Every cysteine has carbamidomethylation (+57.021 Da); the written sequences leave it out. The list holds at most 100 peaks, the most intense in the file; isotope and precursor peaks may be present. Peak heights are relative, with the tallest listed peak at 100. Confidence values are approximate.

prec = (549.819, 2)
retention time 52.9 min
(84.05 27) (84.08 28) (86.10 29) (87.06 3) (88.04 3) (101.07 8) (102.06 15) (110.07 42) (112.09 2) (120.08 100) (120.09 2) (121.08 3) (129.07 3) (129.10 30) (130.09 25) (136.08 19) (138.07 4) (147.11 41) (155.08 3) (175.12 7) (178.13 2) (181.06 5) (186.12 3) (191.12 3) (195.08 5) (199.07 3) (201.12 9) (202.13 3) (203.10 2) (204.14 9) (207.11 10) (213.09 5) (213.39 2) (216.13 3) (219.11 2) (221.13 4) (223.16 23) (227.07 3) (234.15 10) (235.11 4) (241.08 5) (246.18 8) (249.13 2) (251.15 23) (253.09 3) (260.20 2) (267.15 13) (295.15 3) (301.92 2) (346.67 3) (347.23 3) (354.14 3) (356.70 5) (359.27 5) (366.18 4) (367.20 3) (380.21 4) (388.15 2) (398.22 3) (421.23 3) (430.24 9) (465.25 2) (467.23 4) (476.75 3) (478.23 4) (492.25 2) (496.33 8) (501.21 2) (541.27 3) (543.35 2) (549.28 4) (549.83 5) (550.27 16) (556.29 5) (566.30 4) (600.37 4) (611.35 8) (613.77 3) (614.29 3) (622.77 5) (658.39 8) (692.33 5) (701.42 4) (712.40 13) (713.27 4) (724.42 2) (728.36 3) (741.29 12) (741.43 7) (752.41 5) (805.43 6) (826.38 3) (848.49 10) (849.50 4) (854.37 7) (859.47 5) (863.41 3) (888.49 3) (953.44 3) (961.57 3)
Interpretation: HLFTGPVLSK (firm)
PTMs: none | Molecular formula: C52H83N13O13 | Monoisotopic mass: 1097.6233 Da | Share of listed intensity explained: 53% | Residues the ladder does not order: P6-V7
Ion assignments: y1 +K 147.11; y2 +S 234.15; y3 +L 347.23; y5 +PV 543.35; y6 +G 600.37; y7 +T 701.42; y8 +F 848.49; y9 +L 961.57; b2 +HL 251.15; b3 +F 398.22; b5 +TG 556.29; b7 +PV 752.41; y1-H2O 129.10; y1-NH3 130.09; y2-H2O 216.13; b3-H2O 380.21; a2 223.16; a7 724.42; internal GP 155.08; internal LS 201.12; internal FT-CO 221.13; internal FT 249.13; immonium K-NH3 84.08; immonium L/I 86.10; immonium H 110.07; immonium F 120.08; immonium F 13C 121.08; internal LS 13C 202.13; y8 13C 849.50

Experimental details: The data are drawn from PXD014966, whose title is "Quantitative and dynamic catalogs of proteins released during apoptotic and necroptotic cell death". The sample was obtained from Homo sapiens. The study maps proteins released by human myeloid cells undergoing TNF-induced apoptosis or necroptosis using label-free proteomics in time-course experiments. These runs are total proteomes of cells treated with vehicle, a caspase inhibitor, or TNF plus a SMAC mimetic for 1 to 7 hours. Sample details: time: 3 h; method: label-free. The digestion used trypsin. The technique used to fragment the peptides was HCD.